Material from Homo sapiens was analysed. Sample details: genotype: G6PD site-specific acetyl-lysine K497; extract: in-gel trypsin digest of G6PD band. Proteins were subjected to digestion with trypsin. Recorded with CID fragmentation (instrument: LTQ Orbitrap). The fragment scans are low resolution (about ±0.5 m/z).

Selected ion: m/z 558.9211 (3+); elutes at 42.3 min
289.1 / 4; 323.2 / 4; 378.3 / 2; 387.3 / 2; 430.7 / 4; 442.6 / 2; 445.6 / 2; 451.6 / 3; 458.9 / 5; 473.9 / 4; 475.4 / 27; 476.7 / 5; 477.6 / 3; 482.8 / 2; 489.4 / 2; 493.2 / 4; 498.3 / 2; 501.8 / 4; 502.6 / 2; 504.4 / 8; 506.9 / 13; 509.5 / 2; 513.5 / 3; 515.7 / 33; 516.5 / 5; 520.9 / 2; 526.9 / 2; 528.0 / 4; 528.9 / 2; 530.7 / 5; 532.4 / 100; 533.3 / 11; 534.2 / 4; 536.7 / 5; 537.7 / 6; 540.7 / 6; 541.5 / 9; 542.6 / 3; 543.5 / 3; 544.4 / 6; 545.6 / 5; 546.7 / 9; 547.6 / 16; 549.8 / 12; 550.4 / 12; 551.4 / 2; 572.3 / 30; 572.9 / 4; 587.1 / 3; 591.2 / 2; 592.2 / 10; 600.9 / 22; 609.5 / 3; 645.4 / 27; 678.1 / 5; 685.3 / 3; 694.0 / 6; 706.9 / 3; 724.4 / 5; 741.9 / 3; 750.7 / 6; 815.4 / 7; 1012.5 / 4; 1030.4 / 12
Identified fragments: 475.4 y3, 506.9 b9-H2O(2+), 515.7 b9(2+), 532.4 y4, 533.3 y4 M+1, 572.3 b10(2+), 600.9 b11(2+), 645.4 y5, 724.4 y12(2+), 815.4 b7, 1012.5 b9-H2O, 1030.4 b9
Peptide matches:
1. NIHESCMSQIGWNR, probability 0.99
Modifications: none; Calculated mass: 1673.7402 Da; Explained intensity: 55%; From protein: Glucose-6-phosphate 1-dehydrogenase (G6PD, P11413); Protein positions: 153-166; Species: Homo sapiens; Residues whose order the peaks leave open: N1-I2, H3-M7, S8-Q9, W12-R14